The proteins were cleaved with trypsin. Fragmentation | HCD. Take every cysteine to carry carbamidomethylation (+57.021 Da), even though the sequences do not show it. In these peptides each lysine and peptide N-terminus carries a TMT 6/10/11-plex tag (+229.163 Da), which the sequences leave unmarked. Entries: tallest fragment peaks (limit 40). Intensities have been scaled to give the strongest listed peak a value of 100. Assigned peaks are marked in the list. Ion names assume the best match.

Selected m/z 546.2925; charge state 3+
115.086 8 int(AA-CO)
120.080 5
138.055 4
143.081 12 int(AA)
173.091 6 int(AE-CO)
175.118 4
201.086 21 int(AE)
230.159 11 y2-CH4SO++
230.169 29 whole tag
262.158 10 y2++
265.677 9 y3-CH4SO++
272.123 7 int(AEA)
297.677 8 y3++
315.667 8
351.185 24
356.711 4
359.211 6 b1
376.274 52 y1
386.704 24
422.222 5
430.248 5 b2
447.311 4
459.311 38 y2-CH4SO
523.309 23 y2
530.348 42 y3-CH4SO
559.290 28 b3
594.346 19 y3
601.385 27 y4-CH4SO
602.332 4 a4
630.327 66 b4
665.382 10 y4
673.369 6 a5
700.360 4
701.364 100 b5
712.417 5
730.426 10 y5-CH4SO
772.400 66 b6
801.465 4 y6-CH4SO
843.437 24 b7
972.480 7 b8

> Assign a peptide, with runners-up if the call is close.
* EAEAAAAEAAM(+15.99)K [0.99]